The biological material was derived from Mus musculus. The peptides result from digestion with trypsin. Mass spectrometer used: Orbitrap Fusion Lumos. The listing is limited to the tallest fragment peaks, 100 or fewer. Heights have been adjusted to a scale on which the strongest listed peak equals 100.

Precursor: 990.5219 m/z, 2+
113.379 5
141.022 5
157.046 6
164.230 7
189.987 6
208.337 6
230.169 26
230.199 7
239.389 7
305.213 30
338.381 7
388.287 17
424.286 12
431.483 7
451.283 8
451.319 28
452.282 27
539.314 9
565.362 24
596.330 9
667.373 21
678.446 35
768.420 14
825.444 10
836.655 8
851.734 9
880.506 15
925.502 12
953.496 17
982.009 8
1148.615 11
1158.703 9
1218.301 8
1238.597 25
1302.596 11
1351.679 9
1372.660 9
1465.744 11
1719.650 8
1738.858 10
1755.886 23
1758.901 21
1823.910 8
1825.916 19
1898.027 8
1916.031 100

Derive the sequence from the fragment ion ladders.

The precursor has m/z 990.5219 and charge 2+, which gives a neutral mass of 1979.029 Da.

y series, C-terminal end first, starting from the mass of water plus a proton (19.018):
y1 451.319: +432.301 = K(+304.21)
y2 565.362: +114.043 = N
y3 678.446: +113.084 = L/I
y5 880.506: +202.060 = possibly A + M, or C + V, or D + S (order not shown)
From: last y ion; to: whole peptide (MH+); difference: 1099.53 = an open gap

b series from the N-terminal end, starting value H+ (1.007):
b1 452.282: +451.275 = F with the terminal +304.21
b2 539.314: +87.032 = S
b3 596.330: +57.016 = G
b4 667.373: +71.043 = A
b5 768.420: +101.047 = T
b6 825.444: +57.024 = G
b7 953.496: +128.052 = Q
b? 1302.596: +349.100 = an open gap
Delta mass, final b ion to full peptide (MH+ minus water): 659.43 = an open gap

From b 953.496, y 880.506 and the neutral mass: 147.04 = M(+15.99)

So far the sequence reads [TMTpro]-FSGATGQM[Oxidation][202.060 Da]LNK[TMTpro], with masses in place of the unread parts. Any L could be I.

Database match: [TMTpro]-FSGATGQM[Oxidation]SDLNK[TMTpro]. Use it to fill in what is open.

The gap of 202.060 is SD, calculated 202.059.
Calculated mass 1979.028 Da; observed 1979.029 Da.

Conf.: confident, 99%
Assignments: 451.319 [y1] | 565.362 [y2] | 678.446 [y3] | 880.506 [y5] | 452.282 [b1] | 539.314 [b2] | 596.330 [b3] | 667.373 [b4] | 768.420 [b5] | 825.444 [b6] | 953.496 [b7] | 1302.596 [b10] | 1148.615 [y8-64] | 1238.597 [b10-64] | 1351.679 [b11-64] | 424.286 [a1] | 925.502 [a7] | 982.009 [precursor-17^2] | 305.213 [tag ion]